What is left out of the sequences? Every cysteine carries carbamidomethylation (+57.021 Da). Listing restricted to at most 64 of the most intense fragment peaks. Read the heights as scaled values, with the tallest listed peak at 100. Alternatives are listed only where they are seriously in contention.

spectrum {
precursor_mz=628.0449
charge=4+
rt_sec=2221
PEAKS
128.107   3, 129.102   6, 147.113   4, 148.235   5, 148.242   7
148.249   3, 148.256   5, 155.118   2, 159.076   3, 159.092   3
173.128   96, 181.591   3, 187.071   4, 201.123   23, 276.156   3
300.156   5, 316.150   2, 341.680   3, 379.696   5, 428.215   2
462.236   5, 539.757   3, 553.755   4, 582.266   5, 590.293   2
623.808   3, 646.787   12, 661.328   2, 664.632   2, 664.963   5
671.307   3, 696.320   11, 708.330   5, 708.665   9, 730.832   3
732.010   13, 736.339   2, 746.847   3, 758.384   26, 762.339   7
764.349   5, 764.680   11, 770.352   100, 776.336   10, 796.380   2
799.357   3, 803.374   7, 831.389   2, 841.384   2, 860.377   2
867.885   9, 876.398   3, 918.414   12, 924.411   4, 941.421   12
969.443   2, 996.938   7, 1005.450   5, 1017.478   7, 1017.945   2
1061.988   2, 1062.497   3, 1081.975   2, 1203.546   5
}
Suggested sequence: TVDALQFHEQHGEVCPAQWEK
Match probability: 99%
Elemental formula: C110H161N31O35S | Intensity explained: 75% | Bonds covered: 17 of 20 | Measured neutral mass: 2508.150 Da | Stretches of unproven order: E9-H11, G12-E13
Ion assignments: 129.10 -> y1-H2O, 147.11 -> y1, 159.08 -> internal DA-CO, 159.09 -> immonium W, 173.13 -> a2, 187.07 -> internal DA, 201.12 -> b2, 276.16 -> y2, 300.16 -> internal DAL, 316.15 -> b3, 379.70 -> y6^2, 428.22 -> internal DALQ, 462.24 -> y3, 590.29 -> y4, 661.33 -> y5, 708.33 -> y17^3, 708.67 -> y17^3 iso1, 732.01 -> y18^3, 746.85 -> b13^2, 758.38 -> y6, 770.35 -> y19^3, 796.38 -> b14^2, 799.36 -> y13^2, 803.37 -> y20^3, 867.89 -> y14^2, 876.40 -> b15^2, 918.41 -> y7, 941.42 -> y15^2, 996.94 -> y16-NH3^2, 1005.45 -> y16^2, 1017.48 -> y8, 1061.99 -> y17^2, 1062.50 -> y17^2 iso1, 1203.55 -> y10

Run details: The proteins had been digested by trypsin. Acquisition instrument: Orbitrap Eclipse.